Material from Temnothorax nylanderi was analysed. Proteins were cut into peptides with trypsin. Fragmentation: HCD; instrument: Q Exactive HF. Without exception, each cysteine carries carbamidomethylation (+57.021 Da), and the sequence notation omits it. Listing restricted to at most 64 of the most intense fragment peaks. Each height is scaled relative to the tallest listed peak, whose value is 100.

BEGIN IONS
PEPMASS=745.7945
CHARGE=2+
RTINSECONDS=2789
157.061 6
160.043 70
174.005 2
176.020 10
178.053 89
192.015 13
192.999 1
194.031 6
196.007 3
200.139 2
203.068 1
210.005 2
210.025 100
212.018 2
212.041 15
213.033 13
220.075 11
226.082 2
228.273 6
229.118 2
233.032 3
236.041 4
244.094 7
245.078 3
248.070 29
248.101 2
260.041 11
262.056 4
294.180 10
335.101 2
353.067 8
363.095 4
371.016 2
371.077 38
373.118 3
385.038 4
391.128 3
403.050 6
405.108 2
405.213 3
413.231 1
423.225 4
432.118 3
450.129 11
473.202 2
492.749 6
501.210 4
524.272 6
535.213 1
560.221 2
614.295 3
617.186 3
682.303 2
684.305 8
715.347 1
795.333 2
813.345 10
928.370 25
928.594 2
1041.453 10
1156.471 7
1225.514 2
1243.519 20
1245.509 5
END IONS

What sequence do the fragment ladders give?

The precursor at m/z 745.7945 with charge 2+ has a neutral mass of 1489.574 Da.

Starting from water plus a proton (19.018), the y series reads from the C-terminus:
y2 294.180: +275.162 = perhaps F + K (order unknown)
y3 423.225: +129.045 = E
y4 524.272: +101.047 = T
y5 684.305: +160.033 = C(+57.02)
y6 813.345: +129.040 = E
y7 928.370: +115.025 = D
y8 1041.453: +113.083 = L/I
y9 1156.471: +115.018 = D
y10 1243.519: +87.048 = S
The last y ion falls 247.06 short of MH+, which corresponds to perhaps C(+57.02) + S (order unknown)

b series (read from the N-terminus; start 1.007, a proton):
b2 248.070: +247.063 = perhaps C(+57.02) + S (order unknown)
b3 335.101: +87.031 = S
b4 450.129: +115.028 = D

These singly charged ions give only part of the sequence: <247.063>SDLDECTE<275.162>. I and L are not distinguished.

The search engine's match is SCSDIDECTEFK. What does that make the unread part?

SC(cam) weighs 247.063, for the gap of 247.063.
FK weighs 275.163, for the gap of 275.162.
The peptide's calculated mass is 1489.570 Da.

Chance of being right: 99%
What each peak is: y2 294.180; y3 423.225; y4 524.272; y5 684.305; y6 813.345; y7 928.370; y8 1041.453; y9 1156.471; y10 1243.519; b2 248.070; b3 335.101; b4 450.129; y3-H2O 405.213; y6-H2O 795.333; y10-H2O 1225.514; b4-H2O 432.118; a2 220.075; CSD internal 363.095; ECT-H2O internal 373.118; ECT internal 391.128; DEC internal 405.108